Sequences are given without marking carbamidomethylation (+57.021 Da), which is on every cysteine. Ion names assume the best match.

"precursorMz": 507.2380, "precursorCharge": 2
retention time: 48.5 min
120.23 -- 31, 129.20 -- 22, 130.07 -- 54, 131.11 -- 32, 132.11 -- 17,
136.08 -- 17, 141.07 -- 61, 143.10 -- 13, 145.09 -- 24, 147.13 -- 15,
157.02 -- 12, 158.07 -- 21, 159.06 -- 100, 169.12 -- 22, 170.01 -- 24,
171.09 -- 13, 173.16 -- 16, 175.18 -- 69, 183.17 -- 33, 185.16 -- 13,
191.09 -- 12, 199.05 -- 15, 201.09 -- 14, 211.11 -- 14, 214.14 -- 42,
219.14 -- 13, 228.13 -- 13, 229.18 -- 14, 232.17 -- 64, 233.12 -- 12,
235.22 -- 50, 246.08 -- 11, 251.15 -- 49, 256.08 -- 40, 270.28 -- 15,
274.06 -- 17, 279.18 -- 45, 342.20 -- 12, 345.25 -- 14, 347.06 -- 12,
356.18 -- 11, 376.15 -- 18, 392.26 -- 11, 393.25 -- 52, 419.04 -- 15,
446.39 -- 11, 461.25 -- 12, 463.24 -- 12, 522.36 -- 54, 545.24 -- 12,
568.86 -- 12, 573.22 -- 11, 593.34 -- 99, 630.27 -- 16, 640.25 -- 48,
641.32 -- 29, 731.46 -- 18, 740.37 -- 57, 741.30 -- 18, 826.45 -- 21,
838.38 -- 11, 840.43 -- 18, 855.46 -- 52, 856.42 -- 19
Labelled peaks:
175.18,y1 +R
393.25,y3 +FA
522.36,y4 +E
593.34,y5 +A
740.37,y6 +F
855.46,y7 +D
159.06,b2 +GT
274.06,b3 +D
229.18,y2-NH3
838.38,y7-NH3
141.07,b2-H2O
256.08,b3-H2O
246.08,a3 or y2
120.23,imm(F)
741.30,y6 iso1
856.42,y7 iso1
Peptide: GTDFAEFAR (99%)
Calculated monoisotopic mass: 1012.4614 Da | Precursor mass error: +0.0 ppm | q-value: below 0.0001

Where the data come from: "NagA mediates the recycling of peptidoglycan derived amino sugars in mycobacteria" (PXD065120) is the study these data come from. Species sampled: Mycolicibacterium smegmatis. Proteins were proteolysed with trypsin. Instrument for these spectra: Orbitrap Fusion. The fragment scans are low resolution (about ±0.5 m/z).